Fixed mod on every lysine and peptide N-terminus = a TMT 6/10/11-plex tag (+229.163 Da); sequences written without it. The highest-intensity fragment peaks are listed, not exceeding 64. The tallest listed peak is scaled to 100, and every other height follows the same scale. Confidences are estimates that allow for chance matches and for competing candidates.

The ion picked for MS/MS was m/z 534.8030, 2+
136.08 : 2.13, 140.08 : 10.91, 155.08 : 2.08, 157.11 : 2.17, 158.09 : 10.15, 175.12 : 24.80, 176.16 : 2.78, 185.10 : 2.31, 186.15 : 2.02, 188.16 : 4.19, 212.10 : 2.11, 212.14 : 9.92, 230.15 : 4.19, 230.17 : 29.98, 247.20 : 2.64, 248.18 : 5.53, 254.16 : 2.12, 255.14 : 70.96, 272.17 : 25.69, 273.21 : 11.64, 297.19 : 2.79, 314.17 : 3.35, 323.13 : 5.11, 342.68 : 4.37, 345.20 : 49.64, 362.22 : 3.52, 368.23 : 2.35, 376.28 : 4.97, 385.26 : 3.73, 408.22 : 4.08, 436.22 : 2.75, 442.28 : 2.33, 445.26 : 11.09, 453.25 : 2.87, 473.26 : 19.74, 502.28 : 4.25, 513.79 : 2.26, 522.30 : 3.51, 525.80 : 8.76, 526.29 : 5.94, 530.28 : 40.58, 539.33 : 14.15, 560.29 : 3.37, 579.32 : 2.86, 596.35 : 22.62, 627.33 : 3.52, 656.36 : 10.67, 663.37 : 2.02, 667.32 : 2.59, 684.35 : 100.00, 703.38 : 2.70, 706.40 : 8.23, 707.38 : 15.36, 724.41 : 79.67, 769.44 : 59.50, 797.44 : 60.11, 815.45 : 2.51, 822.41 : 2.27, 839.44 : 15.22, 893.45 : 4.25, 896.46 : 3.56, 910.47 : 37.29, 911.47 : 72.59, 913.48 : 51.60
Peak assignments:
155.08 internal-GP
157.11 y1-H2O
158.09 y1-NH3
175.12 y1
212.10 internal-GPG
230.17 intact tag
254.16 y2-H2O
255.14 y2-NH3
272.17 y2
345.20 b1
368.23 y3-NH3
385.26 y3
442.28 y4
445.26 a2
473.26 b2
502.28 a3
522.30 y5-NH3
525.80 prec-H2O 2+
526.29 prec-NH3 2+
530.28 b3
539.33 y5
579.32 y6-NH3
596.35 y6
627.33 b4
656.36 a5
667.32 b5-NH3
684.35 b5
707.38 y7-NH3
724.41 y7
769.44 a6
797.44 b6
Proposed peptide: DQGPGLPR
Assignment confidence: high
Alternatives: none close
Modified residues: only the fixed ones
Elemental formula: C43[13C]4H78N13[15N]O14
Monoisotopic mass: 1067.5926 Da
Precursor error: -1.1 ppm
Matched intensity: 70%
Bond coverage: 7 of 7
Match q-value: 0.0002
Residues whose order the peaks leave open: none

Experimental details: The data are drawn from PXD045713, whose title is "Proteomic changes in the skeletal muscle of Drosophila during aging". The sample was taken from Drosophila melanogaster. enzyme=trypsin. Spectra were acquired by HCD fragmentation; the instrument was Orbitrap Fusion.